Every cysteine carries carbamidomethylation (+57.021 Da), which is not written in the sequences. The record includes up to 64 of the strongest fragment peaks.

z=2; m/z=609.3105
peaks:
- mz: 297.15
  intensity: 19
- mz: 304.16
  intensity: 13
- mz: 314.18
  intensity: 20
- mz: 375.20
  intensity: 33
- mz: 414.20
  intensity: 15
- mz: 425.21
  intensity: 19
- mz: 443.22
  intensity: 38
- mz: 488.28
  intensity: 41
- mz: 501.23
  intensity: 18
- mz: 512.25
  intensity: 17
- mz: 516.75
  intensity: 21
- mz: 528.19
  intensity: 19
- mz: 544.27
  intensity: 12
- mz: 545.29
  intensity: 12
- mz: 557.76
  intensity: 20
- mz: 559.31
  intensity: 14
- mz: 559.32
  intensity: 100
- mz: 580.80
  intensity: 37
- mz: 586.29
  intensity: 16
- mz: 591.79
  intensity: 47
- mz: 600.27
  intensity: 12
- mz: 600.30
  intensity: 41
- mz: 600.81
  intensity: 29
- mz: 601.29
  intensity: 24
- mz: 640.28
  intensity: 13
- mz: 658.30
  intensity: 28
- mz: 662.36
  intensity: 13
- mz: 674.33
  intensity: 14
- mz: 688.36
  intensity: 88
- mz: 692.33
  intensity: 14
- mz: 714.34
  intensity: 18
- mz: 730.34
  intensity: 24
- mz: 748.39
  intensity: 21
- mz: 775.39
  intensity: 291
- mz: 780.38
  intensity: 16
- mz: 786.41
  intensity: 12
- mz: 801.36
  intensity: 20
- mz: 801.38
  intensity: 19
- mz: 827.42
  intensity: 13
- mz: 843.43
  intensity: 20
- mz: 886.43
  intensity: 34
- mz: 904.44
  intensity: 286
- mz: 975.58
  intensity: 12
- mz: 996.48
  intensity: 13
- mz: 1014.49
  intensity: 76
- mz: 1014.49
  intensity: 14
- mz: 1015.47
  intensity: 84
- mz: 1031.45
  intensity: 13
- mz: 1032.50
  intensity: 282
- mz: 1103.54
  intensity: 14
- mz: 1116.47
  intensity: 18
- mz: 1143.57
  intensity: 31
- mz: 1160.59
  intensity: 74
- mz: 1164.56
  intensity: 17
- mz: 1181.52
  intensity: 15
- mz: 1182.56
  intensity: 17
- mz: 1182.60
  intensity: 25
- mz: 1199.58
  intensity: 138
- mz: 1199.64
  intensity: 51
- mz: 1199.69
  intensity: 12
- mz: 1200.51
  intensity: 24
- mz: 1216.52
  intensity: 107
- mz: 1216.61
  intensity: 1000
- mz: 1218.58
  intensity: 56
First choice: GKQESEALAER
Probability: 99%
Theoretical neutral mass: 1216.6048 Da; Precursor error: +1.4 ppm; Intensity explained: 46%; Bonds covered: 9 of 10; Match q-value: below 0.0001; Species: Chryseobacterium nematophagum; Precursor neutral mass: 1216.606 Da; Stretches of unproven order: E10-R11
Fragment ions: {"297.15": "b3-NH3", "304.16": "y2", "314.18": "b3", "375.20": "y3", "425.21": "b4-H2O", "443.22": "b4", "488.28": "y4", "512.25": "b5-H2O", "516.75": "y9++", "559.32": "y5", "580.80": "y10++", "600.30": "precursor-H2O++", "688.36": "y6", "730.34": "b7", "775.39": "y7", "843.43": "b8", "886.43": "y8-H2O", "904.44": "y8", "1014.49": "y9-H2O", "1015.47": "y9-NH3", "1032.50": "y9", "1143.57": "y10-NH3", "1160.59": "y10"}

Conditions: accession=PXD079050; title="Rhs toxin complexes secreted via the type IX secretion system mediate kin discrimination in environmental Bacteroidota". organism=Chryseobacterium nematophagum. Recorded for this sample: material: culture supernatant (secreted proteins); time: overnight culture; extract: TCA precipitation. The protease used was trypsin. Recorded on timsTOF HT.